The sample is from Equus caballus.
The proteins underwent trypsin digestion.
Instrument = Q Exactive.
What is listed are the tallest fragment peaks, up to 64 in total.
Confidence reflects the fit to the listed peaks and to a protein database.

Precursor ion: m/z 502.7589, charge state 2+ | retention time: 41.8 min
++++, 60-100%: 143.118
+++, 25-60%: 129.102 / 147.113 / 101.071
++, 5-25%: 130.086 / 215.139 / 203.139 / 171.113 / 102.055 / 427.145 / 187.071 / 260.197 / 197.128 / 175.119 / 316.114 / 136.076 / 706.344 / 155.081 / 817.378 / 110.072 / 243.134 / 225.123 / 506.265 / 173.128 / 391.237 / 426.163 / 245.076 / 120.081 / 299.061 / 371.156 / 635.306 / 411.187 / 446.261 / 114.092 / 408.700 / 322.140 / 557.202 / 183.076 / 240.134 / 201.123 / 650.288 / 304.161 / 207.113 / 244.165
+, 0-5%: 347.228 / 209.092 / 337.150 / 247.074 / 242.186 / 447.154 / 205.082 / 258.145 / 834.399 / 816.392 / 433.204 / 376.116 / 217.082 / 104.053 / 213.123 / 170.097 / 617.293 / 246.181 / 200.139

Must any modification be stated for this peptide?
Negative.

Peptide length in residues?
Its length is 9 residues.

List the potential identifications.
* GIQAEDMLK | 99%

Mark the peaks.
147.11 [y1], 260.20 [y2], 391.24 [y3], 506.27 [y4], 635.31 [y5], 706.34 [y6], 834.40 [y7], 171.11 [b2], 129.10 [y1-H2O], 130.09 [y1-NH3], 242.19 [y2-H2O], 617.29 [y5-H2O], 816.39 [y7-H2O], 817.38 [y7-NH3], 408.70 [y7-H2O(2+)], 143.12 [a2], 316.11 [int(AED)], 376.12 [int(EDM)], 447.15 [int(AEDM)], 101.07 [immonium Q], 102.06 [immonium E], 104.05 [immonium M]

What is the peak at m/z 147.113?
The identity of the m/z 147.113 peak is y1: the last residue (K), charge 1+.

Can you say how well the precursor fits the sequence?
With a calculated m/z of 502.7577, the error comes to +2.4 ppm.

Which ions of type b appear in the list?
b2.